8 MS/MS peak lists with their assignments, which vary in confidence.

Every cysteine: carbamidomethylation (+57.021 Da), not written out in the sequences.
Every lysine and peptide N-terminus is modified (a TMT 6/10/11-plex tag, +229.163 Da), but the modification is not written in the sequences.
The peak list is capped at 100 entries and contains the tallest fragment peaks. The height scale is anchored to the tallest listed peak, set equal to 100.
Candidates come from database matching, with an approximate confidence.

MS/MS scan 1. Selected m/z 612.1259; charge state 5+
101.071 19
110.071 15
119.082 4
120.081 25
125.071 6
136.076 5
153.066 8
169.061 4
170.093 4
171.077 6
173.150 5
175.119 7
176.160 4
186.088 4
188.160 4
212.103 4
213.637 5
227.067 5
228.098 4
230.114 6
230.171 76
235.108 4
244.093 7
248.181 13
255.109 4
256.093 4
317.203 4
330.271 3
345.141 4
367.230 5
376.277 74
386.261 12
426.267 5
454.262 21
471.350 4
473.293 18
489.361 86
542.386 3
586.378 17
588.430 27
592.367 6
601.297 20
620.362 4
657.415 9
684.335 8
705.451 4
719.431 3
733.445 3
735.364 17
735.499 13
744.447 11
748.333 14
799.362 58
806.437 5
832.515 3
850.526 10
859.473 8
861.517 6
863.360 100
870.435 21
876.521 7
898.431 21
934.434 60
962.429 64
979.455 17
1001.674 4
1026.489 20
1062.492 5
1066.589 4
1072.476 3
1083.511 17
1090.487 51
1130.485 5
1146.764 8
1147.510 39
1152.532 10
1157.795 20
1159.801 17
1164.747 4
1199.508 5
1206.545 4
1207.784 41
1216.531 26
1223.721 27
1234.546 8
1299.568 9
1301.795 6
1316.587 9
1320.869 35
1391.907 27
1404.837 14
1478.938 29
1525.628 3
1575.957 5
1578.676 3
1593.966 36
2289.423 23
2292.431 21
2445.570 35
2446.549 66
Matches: {"SHM(ox)M(ox)DVQGSTQDSAIKDFVLK": "99%"}
Calculated monoisotopic mass: 3055.5927 Da | Precursor error: +0.1 ppm | Cleavages seen: 20 of 20 | Stretches of unproven order: none
Fragment assignments:
- 863.360: b5
- 489.361: y2
- 230.171: whole tag
- 376.277: y1
- 962.429: b6
- 934.434: a6
- 799.362: b5-CH4SO
- 1090.487: b7
- 1207.784: y6
- 1147.510: b8
- 1593.966: y10
- 1320.869: y7
- 1478.938: y9
- 1391.907: y8
- 588.430: y3
- 1216.531: b9-H2O
- 120.081: imm F
- 454.262: b2
- 898.431: b6-CH4SO
- 1026.489: b7-CH4SO
- 601.297: b3
- 101.071: imm Q
- 473.293: int(KD)
- 1083.511: b8-CH4SO
- 586.378: int(IKD)
- 110.071: imm H
- 748.333: b4
- 735.499: y4
- 850.526: y5
- 657.415: int(AIKD)
- 684.335: b4-CH4SO
- 1234.546: b9
- 244.093: int(QD)
- 230.114: int(TQ)
- 861.517: y11 2+
- 1062.492: a7
- 426.267: a2
- 1575.957: y10-H2O
- 1130.485: b8-NH3
- 471.350: y2-H2O
- 186.088: int(QG)
- 317.203: b1
- 212.103: int(TQ-H2O)
- 1206.545: a9
- 620.362: int(KDF)
- 345.141: int(TQD)
- 1578.676: b12
- 719.431: int(KDFV)
- 1072.476: b7-H2O
- 542.386: int(AIK)
- 832.515: y5-H2O
- 733.445: int(IKDF)

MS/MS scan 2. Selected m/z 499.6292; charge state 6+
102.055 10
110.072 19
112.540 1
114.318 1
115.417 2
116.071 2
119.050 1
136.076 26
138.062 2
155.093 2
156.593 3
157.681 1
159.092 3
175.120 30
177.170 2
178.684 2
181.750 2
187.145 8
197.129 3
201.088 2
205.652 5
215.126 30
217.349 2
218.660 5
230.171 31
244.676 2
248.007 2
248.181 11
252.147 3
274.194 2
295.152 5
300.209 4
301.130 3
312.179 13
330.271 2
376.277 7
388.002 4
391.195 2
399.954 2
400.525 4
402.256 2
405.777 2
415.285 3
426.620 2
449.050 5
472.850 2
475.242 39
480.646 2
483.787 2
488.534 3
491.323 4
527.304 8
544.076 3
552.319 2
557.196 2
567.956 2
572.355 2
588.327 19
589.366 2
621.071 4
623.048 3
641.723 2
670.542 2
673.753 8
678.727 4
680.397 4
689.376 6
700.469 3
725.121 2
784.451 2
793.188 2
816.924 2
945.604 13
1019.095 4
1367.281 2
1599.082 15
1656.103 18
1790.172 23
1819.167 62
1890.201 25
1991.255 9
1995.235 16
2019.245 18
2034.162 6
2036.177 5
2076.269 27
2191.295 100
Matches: {"KKPKAEGYAEGDLTLYHR": "99%"}
Calculated monoisotopic mass: 2991.7317 Da | Precursor error: -0.1 ppm | Cleavages seen: 13 of 17 | Stretches of unproven order: K1-K2, P3-E6
Fragment assignments:
- 2191.295: b12
- 1819.167: b8
- 475.242: y3
- 230.171: whole tag
- 175.120: y1
- 2076.269: b11
- 136.076: imm Y
- 1890.201: b9
- 588.327: y4
- 110.072: imm H
- 2019.245: b10
- 1656.103: b7
- 1599.082: b6
- 945.604: b9 2+
- 312.179: y2
- 102.055: imm E
- 1991.255: a10
- 673.753: b10 3+
- 689.376: y5
- 295.152: y2-NH3
- 156.593: y2 2+
- 301.130: int(YH)
- 472.850: b2 2+
- 784.451: y6-H2O
- 201.088: int(AE)

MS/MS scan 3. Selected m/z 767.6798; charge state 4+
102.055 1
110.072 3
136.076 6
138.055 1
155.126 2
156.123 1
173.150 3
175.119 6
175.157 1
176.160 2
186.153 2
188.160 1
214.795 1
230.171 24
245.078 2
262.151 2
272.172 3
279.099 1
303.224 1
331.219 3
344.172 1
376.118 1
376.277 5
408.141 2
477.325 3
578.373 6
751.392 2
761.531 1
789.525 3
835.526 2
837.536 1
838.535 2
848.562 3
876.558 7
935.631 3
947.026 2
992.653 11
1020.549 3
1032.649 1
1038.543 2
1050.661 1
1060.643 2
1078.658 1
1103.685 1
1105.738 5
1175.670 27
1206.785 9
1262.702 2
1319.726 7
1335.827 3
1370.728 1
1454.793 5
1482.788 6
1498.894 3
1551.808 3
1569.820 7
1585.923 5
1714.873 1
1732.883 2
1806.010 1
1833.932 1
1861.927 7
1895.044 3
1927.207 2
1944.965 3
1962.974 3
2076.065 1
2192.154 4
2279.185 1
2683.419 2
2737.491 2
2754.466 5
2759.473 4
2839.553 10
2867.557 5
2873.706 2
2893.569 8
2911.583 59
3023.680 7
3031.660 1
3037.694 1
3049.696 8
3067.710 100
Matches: {"TTKSPSDSGYSYETIGKTTK": "99%"}
Calculated monoisotopic mass: 3066.6896 Da | Precursor error: +0.1 ppm | Cleavages seen: 17 of 19 | Stretches of unproven order: T2-K3, P5-S6
Fragment assignments:
- 3067.710: parent
- 1175.670: b7
- 230.171: whole tag
- 992.653: y5
- 1206.785: y7
- 1861.927: b13
- 876.558: b4
- 1319.726: b9
- 1569.820: b11
- 136.076: imm Y
- 1482.788: b10
- 578.373: y3
- 1454.793: a10
- 376.277: y1
- 1585.923: y10
- 1105.738: y6
- 2192.154: y16
- 1335.827: y8
- 1962.974: b14
- 1551.808: b11-H2O
- 477.325: y2
- 1944.965: b14-H2O
- 848.562: a4
- 789.525: b3
- 1498.894: y9
- 935.631: y4
- 331.219: b1
- 1060.643: b6
- 1262.702: b8
- 2737.491: y19
- 1732.883: b12
- 947.026: y13 2+
- 1806.010: y12
- 102.055: imm E
- 1714.873: b12-H2O
- 2279.185: y17
- 1833.932: a13
- 761.531: a3
- 1032.649: a6
- 303.224: a1
- 2076.065: b15

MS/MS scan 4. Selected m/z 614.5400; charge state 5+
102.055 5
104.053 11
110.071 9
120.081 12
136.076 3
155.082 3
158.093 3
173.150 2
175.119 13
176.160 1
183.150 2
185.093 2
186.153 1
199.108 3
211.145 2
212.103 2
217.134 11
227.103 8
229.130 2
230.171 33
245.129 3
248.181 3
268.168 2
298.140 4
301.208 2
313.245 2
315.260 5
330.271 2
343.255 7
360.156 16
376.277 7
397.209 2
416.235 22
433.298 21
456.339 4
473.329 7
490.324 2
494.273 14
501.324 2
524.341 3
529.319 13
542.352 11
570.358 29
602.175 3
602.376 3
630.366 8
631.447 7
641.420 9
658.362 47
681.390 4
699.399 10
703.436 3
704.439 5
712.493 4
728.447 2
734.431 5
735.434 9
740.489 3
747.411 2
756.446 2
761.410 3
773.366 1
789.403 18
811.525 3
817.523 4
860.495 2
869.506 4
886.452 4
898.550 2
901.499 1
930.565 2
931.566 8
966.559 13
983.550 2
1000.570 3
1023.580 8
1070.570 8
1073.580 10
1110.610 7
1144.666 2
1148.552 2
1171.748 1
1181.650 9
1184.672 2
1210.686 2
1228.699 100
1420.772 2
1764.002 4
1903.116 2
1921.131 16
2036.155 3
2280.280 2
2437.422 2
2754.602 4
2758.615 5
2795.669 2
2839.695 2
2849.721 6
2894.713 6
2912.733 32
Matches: {"ADIEMPFDPSKVVASGPGLEHGK": "99%"}
Calculated monoisotopic mass: 3067.6621 Da | Precursor error: +0.5 ppm | Cleavages seen: 17 of 22 | Stretches of unproven order: P9-V13, G18-L19
Fragment assignments:
- 658.362: b4
- 230.171: whole tag
- 570.358: y3
- 416.235: b2
- 433.298: y2
- 789.403: b5
- 1921.131: y15
- 360.156: int(PFD)
- 529.319: b3
- 966.559: y7
- 120.081: imm F
- 542.352: int(PSK)
- 104.053: imm M
- 699.399: y4
- 1181.650: y10
- 641.420: int(PSKV)
- 110.071: imm H
- 630.366: a4
- 1023.580: y8
- 376.277: y1
- 1110.610: y9
- 102.055: imm E
- 681.390: y4-H2O
- 886.452: b6
- 869.506: y6
- 740.489: int(PSKVV)
- 524.341: int(PSK-H2O)
- 761.410: a5
- 811.525: int(PSKVVA)
- 2036.155: y16
- 1903.116: y15-H2O
- 301.208: b1
- 212.103: int(GPG)
- 501.324: a3
- 2280.280: y18
- 397.209: int(PGLE)
- 1148.552: b8
- 268.168: int(PGL)
- 901.499: int(PFDPSK)

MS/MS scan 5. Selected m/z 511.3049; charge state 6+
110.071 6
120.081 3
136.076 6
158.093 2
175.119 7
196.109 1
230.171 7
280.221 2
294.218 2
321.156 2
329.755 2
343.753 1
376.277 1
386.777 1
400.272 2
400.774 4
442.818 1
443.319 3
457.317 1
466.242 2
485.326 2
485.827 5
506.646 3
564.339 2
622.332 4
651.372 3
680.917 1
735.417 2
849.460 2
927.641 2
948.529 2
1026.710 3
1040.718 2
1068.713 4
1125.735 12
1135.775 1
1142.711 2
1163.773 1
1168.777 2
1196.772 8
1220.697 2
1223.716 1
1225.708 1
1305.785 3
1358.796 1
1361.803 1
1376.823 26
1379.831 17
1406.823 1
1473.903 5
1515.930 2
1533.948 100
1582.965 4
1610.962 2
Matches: {"SKEAQKGGHFYSAKPEILR": "90%"}
Calculated monoisotopic mass: 3061.7848 Da | Precursor error: +0.3 ppm | Cleavages seen: 5 of 18 | Stretches of unproven order: S1-G8, S12-L18
Fragment assignments:
- 175.119: y1
- 230.171: whole tag
- 110.071: imm H
- 136.076: imm Y
- 1473.903: b8
- 1582.965: a9
- 1305.785: y9
- 120.081: imm F
- 158.093: y1-NH3
- 1610.962: b9
- 1142.711: y8

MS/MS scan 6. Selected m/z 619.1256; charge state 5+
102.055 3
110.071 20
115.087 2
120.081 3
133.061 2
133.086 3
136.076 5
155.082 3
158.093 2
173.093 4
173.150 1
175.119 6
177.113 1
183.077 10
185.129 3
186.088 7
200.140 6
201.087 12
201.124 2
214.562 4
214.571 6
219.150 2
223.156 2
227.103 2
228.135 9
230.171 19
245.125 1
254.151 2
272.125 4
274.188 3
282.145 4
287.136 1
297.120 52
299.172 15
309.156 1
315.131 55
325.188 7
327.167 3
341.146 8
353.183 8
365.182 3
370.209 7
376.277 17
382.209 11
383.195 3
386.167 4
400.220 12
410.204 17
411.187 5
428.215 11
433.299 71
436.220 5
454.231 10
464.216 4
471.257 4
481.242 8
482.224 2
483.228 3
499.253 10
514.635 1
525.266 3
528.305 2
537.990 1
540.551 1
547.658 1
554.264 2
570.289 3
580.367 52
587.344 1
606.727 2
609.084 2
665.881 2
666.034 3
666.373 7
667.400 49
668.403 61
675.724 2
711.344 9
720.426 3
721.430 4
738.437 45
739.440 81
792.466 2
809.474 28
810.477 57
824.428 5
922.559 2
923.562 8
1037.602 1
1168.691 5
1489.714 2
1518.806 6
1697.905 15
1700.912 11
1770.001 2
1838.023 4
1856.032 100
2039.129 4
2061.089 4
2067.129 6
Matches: {"NRPGSALEKEVESM(ox)GAHLNAYSTR": "60%", "none of these": "40%"}
Fragment assignments:
- 1856.032: b13
- 110.071: imm H
- 230.171: whole tag
- 711.344: y6
- 481.242: y8 2+
- 2067.129: b16-CH4SO
- 175.119: y1
- 824.428: y7
- 136.076: imm Y
- 1838.023: b13-H2O
- 102.055: imm E
- 158.093: y1-NH3

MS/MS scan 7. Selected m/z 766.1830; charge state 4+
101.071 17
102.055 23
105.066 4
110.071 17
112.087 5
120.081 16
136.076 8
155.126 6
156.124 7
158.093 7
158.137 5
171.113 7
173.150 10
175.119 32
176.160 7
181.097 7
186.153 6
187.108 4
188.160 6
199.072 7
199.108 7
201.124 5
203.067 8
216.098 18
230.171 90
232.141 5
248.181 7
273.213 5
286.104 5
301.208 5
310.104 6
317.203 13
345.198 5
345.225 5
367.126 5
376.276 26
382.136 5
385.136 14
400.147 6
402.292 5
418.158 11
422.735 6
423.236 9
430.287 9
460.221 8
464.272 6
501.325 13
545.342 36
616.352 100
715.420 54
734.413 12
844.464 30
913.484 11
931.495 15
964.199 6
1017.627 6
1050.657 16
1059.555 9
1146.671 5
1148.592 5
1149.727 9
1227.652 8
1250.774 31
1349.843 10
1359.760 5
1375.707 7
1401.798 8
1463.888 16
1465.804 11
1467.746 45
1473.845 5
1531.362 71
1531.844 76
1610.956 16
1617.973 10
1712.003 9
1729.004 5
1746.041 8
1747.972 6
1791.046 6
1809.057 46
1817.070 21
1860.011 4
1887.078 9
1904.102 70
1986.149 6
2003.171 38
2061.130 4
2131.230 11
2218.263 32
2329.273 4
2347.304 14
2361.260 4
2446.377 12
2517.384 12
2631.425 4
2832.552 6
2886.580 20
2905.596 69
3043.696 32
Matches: {"SLADVESQVSAQNKEKDTVLGR": "99%"}
Calculated monoisotopic mass: 3060.7024 Da | Precursor error: +0.2 ppm | Cleavages seen: 18 of 21 | Stretches of unproven order: N13-K14, K16-D17, T18-V19
Fragment assignments:
- 616.352: b4
- 230.171: whole tag
- 1531.362: parent 2+
- 1904.102: y13
- 715.420: b5
- 2003.171: y14
- 545.342: y5
- 2218.263: y16
- 175.119: y1
- 844.464: b6
- 102.055: imm E
- 1817.070: y12
- 101.071: imm Q
- 931.495: b7
- 2347.304: y17
- 317.203: b1
- 501.325: b3
- 2517.384: b17
- 2446.377: y18
- 2131.230: y15
- 913.484: b7-H2O
- 1617.973: y10
- 430.287: b2
- 1059.555: b8
- 1887.078: y13-NH3
- 1227.652: b10-H2O
- 1746.041: y11
- 158.093: y1-NH3
- 1017.627: y7
- 1986.149: y14-NH3
- 345.225: y3
- 232.141: y2
- 1729.004: y11-NH3
- 402.292: a2
- 112.087: imm R-NH3
- 1146.671: y8

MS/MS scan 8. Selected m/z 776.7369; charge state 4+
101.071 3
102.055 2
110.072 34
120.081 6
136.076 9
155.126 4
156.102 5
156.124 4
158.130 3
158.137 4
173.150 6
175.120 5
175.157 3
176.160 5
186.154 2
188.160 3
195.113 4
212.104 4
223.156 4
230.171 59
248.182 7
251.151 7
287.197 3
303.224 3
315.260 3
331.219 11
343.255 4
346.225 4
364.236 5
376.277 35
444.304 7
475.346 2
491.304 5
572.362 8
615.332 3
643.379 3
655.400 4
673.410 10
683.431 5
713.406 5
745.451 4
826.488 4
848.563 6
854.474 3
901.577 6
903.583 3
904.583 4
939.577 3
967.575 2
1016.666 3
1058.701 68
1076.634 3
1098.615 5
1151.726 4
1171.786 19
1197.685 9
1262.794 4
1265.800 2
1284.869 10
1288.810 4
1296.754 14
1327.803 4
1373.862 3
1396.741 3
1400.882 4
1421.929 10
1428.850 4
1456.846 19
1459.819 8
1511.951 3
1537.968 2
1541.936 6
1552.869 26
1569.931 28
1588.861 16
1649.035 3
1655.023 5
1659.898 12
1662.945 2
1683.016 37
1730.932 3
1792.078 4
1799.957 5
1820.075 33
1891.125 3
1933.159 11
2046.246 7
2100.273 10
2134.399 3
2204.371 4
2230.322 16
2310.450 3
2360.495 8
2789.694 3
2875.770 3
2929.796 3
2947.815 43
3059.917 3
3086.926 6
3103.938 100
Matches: {"TLQTAPEKELIHLLPIKDK": "99%"}
Calculated monoisotopic mass: 3102.9192 Da | Precursor error: -0.2 ppm | Cleavages seen: 16 of 18 | Stretches of unproven order: P6-E7, P15-I16
Fragment assignments:
- 3103.938: parent
- 1058.701: y5
- 230.171: whole tag
- 1683.016: b11
- 376.277: y1
- 110.072: imm H
- 1820.075: b12
- 1569.931: b10
- 1456.846: b9
- 1171.786: y6
- 331.219: b1
- 1933.159: b13
- 1421.929: y8
- 1284.869: y7
- 673.410: b4
- 2360.495: y14
- 572.362: b3
- 444.304: b2
- 251.151: int(IH)
- 2046.246: b14
- 848.563: y3
- 1541.936: a10
- 364.236: int(LIH)
- 683.431: int(PIKD)
- 491.304: y2
- 1655.023: a11
- 713.406: int(PEKE)
- 826.488: int(PEKEL)
- 1792.078: a12
- 223.156: int(IH-CO)
- 655.400: b4-H2O
- 1428.850: a9
- 1327.803: b8
- 2134.399: y12
- 303.224: a1
- 101.071: imm Q
- 939.577: int(PEKELI)
- 102.055: imm E

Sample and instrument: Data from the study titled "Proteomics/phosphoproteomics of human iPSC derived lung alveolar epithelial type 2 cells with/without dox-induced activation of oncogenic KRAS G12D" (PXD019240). This one is from Homo sapiens. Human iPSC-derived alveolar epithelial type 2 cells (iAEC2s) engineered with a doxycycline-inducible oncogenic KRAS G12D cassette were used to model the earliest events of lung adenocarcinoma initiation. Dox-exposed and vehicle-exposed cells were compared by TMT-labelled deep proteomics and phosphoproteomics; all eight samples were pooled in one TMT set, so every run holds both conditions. Proteins were digested with trypsin. The spectra were recorded on Q Exactive HF-X. The software merged each recognised isotope cluster into one peak at charge 1.